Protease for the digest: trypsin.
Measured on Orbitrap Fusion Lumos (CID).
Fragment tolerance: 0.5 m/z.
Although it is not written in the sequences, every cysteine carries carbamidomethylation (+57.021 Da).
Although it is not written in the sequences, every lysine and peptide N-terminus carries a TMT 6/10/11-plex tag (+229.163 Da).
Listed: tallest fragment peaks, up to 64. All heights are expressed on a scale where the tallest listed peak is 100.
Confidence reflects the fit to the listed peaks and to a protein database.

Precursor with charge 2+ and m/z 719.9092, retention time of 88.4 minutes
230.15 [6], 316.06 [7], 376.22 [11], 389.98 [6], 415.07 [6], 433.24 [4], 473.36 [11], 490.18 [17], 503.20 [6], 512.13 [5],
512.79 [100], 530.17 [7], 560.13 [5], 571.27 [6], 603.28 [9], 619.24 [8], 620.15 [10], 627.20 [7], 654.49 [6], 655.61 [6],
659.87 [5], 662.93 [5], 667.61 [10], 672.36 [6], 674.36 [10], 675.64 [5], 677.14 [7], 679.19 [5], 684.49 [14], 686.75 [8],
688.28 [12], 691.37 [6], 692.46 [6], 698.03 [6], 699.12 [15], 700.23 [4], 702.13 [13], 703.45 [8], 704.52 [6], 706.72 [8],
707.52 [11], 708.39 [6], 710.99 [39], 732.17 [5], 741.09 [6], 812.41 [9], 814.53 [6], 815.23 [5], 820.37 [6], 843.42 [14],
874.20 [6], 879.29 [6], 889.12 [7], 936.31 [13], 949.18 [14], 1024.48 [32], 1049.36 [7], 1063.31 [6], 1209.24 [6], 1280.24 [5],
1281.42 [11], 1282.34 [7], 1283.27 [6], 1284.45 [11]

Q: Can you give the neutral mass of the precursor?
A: Using (m/z − 1.00728) × 2, the mass is 1437.804 Da.

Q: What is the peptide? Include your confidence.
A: CLGFLEGGK 99%

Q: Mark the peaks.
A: 710.99 p-H2O 2+ | 490.18 y3 | 949.18 b6 | 936.31 y7 | 376.22 y1 | 619.24 y4 | 879.29 y6 | 389.98 b1 | 1063.31 b8 | 820.37 b5 | 503.20 b2 | 560.13 b3 | 433.24 y2

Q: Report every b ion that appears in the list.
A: b1, b2, b3, b5, b6 and b8.

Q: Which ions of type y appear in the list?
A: y1, y2, y3, y4, y6 and y7.